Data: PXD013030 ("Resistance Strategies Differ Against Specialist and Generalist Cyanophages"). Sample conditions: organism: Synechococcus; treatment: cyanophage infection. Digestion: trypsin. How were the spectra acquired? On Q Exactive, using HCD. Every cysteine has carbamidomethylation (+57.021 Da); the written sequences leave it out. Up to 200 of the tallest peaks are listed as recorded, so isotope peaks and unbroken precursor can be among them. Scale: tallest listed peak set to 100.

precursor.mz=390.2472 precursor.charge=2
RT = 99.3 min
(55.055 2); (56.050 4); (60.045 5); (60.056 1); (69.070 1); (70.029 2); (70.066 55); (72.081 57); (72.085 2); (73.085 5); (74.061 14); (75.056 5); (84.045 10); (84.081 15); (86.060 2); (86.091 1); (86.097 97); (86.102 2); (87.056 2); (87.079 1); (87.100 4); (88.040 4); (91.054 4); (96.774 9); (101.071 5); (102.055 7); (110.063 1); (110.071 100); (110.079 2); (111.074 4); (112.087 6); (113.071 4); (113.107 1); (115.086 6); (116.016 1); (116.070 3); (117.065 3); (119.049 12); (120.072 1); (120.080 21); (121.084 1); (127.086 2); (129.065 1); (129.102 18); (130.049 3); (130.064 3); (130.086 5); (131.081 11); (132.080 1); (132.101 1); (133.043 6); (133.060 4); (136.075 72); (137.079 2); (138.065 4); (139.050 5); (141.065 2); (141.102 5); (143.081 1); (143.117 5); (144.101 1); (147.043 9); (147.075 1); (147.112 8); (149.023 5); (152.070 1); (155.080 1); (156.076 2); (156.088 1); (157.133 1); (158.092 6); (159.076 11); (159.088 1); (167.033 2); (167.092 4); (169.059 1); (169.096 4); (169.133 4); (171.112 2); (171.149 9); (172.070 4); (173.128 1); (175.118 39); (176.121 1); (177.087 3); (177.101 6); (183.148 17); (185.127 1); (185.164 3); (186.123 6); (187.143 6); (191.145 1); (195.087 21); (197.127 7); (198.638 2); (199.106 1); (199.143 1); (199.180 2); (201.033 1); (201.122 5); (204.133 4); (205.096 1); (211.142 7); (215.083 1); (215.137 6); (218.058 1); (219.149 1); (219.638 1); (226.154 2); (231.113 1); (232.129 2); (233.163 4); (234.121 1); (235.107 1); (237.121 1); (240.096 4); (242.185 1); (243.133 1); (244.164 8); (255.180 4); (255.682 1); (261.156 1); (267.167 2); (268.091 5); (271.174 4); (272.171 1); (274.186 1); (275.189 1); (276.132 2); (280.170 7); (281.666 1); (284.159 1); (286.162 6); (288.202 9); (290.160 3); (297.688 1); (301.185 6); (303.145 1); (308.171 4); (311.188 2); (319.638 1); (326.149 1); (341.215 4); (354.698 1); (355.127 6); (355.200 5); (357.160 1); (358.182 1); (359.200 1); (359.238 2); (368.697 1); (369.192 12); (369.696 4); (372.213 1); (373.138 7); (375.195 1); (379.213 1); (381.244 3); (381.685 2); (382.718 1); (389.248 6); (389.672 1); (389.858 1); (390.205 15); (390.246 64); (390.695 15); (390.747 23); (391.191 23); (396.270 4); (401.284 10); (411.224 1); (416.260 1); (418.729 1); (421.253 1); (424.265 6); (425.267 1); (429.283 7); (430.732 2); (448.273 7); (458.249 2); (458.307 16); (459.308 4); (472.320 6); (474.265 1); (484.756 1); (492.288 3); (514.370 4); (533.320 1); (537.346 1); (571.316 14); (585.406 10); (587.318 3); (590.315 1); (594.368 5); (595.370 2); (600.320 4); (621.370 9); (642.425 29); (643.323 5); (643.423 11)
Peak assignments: no assignments
Candidate: unidentified